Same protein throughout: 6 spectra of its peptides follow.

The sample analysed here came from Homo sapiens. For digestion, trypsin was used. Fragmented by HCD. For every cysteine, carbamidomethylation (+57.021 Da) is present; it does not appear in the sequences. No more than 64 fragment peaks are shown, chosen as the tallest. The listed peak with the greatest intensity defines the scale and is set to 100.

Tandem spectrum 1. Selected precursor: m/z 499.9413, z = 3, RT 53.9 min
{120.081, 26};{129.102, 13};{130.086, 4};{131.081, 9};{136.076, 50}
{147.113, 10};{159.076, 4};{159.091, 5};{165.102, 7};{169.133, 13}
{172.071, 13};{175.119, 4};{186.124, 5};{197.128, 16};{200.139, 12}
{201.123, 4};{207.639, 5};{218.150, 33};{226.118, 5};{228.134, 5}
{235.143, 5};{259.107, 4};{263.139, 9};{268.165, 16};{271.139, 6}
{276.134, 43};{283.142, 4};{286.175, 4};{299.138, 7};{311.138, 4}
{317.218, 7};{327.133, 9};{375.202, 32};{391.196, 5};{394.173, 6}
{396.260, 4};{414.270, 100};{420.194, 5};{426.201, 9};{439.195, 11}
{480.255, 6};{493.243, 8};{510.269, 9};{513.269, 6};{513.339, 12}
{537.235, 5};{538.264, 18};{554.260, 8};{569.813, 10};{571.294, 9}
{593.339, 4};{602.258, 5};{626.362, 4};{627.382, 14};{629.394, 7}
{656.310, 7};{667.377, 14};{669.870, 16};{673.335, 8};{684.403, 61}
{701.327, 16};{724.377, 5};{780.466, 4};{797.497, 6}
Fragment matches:
ion	m/z
Imm-F	120.081
y(1)-H2O	129.102
y(1)-NH3	130.086
Imm-Y	136.076
y(1)	147.113
int VP-CO	169.133
int GN	172.071
int VP	197.128
y(2)-H2O	200.139
y(2)-NH3	201.123
y(4)(2+)	207.639
y(2)	218.150
int QV	228.134
int VY-CO	235.143
b(2)-NH3	259.107
int VY	263.139
int PVA	268.165
int GNV	271.139
b(2)	276.134
int YY-CO	299.138
y(3)	317.218
int YY	327.133
b(3)	375.202
int QVY	391.196
y(4)-H2O	396.260
y(4)	414.270
int VYY	426.201
a(4)	510.269
y(5)	513.339
b(4)	538.264
int QVYY	554.260
y(6)	627.382
y(7)-NH3	667.377
a(5)	673.335
y(7)	684.403
b(5)	701.327
y(8)-NH3	780.466
Top candidate: FQVYYLGNVPVAK (secure, 99%)

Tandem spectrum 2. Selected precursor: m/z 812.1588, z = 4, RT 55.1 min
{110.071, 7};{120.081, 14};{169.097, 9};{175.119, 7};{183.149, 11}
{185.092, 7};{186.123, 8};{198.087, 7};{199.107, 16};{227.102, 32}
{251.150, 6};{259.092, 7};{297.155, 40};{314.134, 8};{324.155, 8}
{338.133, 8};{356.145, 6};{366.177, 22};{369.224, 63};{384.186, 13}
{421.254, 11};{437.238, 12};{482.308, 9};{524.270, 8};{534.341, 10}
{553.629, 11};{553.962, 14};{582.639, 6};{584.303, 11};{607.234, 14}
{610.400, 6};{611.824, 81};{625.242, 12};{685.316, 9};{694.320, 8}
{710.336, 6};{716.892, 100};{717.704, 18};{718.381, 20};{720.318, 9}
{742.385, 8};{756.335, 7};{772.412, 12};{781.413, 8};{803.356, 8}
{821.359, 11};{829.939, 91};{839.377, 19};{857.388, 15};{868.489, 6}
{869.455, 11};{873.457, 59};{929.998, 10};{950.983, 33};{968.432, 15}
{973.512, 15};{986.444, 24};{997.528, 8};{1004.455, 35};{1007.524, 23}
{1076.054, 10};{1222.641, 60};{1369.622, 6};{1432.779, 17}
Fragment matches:
ion	m/z
Imm-F	120.081
int PA	169.097
y(1)	175.119
int SP	185.092
a(2)	199.107
b(2)	227.102
int EE	259.092
int PAQ	297.155
int SPE	314.134
int PEP	324.155
b(3)-H2O	338.133
b(3)	356.145
y(3)	369.224
int PAQS	384.186
int PEPL	437.238
y(4)	482.308
y(14)(3+)	553.629
y(14)(3+) 13C	553.962
y(15)(3+)	582.639
int PAQSLS	584.303
y(5)	610.400
y(10)(2+)	611.824
b(6)-H2O	625.242
y(12)(2+)	716.892
b(7)	756.335
y(13)-H2O(2+)	772.412
y(13)(2+)	781.413
y(14)(2+)	829.939
b(8)-H2O	839.377
b(8)	857.388
y(7)	868.489
y(15)(2+)	873.457
y(16)(2+)	929.998
y(17)(2+)	973.512
b(9)-H2O	986.444
y(8)	997.528
b(9)	1004.455
y(10)	1222.641
b(13)-H2O	1369.622
y(12)	1432.779
Top candidate: EPEEGTLTFPAQSLSPEPLPQEEEKLPPR (secure, 99%)

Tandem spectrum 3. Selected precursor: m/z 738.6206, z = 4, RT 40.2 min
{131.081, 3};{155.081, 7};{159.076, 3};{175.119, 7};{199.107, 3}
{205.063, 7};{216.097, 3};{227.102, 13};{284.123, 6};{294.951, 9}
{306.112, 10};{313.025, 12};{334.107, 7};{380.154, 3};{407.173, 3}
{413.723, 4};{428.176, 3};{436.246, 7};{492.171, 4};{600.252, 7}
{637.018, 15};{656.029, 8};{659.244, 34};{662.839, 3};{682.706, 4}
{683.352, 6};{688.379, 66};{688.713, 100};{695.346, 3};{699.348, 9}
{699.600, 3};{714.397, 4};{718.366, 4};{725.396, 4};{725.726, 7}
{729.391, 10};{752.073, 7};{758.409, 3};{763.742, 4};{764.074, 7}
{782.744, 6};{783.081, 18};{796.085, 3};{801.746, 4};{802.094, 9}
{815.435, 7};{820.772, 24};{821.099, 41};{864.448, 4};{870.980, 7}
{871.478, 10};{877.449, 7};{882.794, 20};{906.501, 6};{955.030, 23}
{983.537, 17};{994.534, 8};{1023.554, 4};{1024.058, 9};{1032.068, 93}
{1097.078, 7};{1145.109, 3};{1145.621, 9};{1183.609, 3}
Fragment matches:
ion	m/z
a(2)	131.081
int GP	155.081
b(2)	159.076
y(1)	175.119
int PE-CO	199.107
int M[Oxidation]G	205.063
int PE	227.102
int GPE	284.123
b(3)	306.112
int M[Oxidation]GE	334.107
b(5)-CH4SO	428.176
y(7)(2+)	436.246
b(5)	492.171
y(16)(3+)	637.018
y(17)(3+)	656.029
y(18)(3+)	688.379
y(18)(3+) 13C	688.713
y(11)(2+)	714.397
y(20)(3+)	763.742
y(20)(3+) 13C	764.074
y(21)(3+)	782.744
y(22)(3+)	801.746
y(23)(3+)	820.772
y(23)(3+) 13C	821.099
y(14)(2+)	870.980
y(7)	871.478
y(25)(3+)	882.794
y(15)(2+)	906.501
y(16)(2+)	955.030
y(17)(2+)	983.537
y(18)-NH3(2+)	1023.554
y(18)(2+)	1032.068
y(20)(2+)	1145.109
Top candidate: SAM[Oxidation]GEGGGPEPGPANAKWLKEGQNQLRR (secure, 99%)

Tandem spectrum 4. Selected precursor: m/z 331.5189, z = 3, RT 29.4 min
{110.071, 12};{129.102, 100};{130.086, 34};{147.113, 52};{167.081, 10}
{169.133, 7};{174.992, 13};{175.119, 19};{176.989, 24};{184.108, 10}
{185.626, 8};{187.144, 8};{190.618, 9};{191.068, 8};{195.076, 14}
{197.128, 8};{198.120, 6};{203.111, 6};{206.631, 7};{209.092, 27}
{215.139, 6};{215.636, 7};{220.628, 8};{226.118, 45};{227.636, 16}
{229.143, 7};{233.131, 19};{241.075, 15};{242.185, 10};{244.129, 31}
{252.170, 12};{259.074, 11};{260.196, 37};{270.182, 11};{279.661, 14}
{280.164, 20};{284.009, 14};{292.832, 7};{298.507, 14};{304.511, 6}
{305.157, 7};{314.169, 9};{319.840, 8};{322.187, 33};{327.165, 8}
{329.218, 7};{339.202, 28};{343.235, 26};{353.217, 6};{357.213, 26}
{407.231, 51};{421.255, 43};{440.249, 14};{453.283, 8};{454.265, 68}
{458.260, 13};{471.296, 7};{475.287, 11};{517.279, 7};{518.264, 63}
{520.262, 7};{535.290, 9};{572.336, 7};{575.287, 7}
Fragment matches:
ion	m/z
y(1)-H2O	129.102
y(1)-NH3	130.086
y(1)	147.113
b(4)-H2O(2+)	220.628
b(2)-H2O	226.118
y(2)-H2O	242.185
b(2)	244.129
y(2)	260.196
a(3)	329.218
b(3)-H2O	339.202
y(3)-CH4SO	343.235
b(3)	357.213
y(3)	407.231
b(4)-H2O	440.249
b(4)	458.260
y(4)-CH4SO	471.296
y(4)-H2O	517.279
y(4)-NH3	518.264
y(4)	535.290
y(5)-CH4SO	572.336
Top candidate: DKLTQM[Oxidation]LK (secure, 99%)

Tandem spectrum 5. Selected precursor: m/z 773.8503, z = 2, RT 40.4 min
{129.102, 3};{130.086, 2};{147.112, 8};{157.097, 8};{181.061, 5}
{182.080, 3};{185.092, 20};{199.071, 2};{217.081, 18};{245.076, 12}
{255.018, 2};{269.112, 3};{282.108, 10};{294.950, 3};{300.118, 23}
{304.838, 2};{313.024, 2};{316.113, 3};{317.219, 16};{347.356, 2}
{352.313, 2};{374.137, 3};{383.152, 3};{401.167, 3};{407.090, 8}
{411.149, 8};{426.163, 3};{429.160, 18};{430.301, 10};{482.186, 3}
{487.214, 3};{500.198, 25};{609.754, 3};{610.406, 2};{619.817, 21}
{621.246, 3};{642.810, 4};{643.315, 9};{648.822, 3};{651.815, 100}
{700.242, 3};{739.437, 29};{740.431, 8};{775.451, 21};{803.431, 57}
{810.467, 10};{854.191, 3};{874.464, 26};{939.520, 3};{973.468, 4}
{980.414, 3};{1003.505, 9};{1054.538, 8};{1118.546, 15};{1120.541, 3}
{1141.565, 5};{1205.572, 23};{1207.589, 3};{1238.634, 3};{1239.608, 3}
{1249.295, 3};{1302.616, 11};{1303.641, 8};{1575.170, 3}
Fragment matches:
ion	m/z
y(1)-H2O	129.102
y(1)-NH3	130.086
y(1)	147.112
int PS-CO	157.097
int PS	185.092
a(2)	217.081
b(2)	245.076
int PSD-H2O	282.108
int PSD	300.118
int DEA	316.113
y(3)	317.219
int PM[Oxidation]E	374.137
a(4)	401.167
b(4)-H2O	411.149
b(4)	429.160
y(4)	430.301
int PSDEA	500.198
y(12)-CH4SO(2+)	619.817
y(12)-H2O(2+)	642.810
y(12)(2+)	651.815
y(7)-CH4SO	739.437
y(7)	803.431
y(8)-CH4SO	810.467
y(8)	874.464
y(9)	1003.505
y(10)-CH4SO	1054.538
y(10)	1118.546
y(11)-CH4SO	1141.565
y(11)	1205.572
y(12)	1302.616
Top candidate: DEPSDEAPM[Oxidation]ELGLK (secure, 99%)

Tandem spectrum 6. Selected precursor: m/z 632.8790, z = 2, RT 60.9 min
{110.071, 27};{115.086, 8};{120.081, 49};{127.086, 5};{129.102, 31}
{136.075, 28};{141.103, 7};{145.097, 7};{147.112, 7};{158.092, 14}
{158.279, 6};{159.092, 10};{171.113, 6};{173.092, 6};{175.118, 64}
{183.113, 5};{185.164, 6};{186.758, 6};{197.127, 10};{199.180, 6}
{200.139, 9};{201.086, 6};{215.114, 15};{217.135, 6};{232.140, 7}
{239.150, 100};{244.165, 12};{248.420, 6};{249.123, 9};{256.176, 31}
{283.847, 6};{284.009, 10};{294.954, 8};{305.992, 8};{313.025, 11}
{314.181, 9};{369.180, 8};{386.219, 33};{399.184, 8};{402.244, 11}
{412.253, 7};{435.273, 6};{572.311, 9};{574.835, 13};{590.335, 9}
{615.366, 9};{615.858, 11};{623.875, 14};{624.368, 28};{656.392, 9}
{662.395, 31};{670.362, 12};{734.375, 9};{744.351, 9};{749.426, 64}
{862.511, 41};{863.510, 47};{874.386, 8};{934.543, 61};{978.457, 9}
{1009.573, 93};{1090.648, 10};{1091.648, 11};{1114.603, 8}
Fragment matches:
ion	m/z
Imm-F	120.081
y(1)-NH3	158.092
int AV	171.113
y(1)	175.118
y(2)-NH3	215.114
y(2)	232.140
b(2)-NH3	239.150
b(2)	256.176
y(3)-NH3	314.181
b(3)-NH3	386.219
y(4)	402.244
y(10)-NH3(2+)	574.835
prec-H2O(2+)	623.875
prec-NH3(2+)	624.368
y(6)	662.395
y(7)	749.426
y(8)	862.511
b(7)	863.510
b(8)	934.543
y(9)	1009.573
Top candidate: VRFLSFLAVGR (secure, 99%)

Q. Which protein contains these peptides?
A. Amyloid beta precursor protein binding family B member 1 (APBB1, O00213).

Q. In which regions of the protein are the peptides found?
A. SAMGEGGGPEPGPANAKWLKEGQNQLRR (52-79), DEPSDEAPMELGLK (319-332), EPEEGTLTFPAQSLSPEPLPQEEEKLPPR (333-361), DKLTQMLK (471-478), FQVYYLGNVPVAK (543-555), VRFLSFLAVGR (606-616).

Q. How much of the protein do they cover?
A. 15% (103 of 710 residues).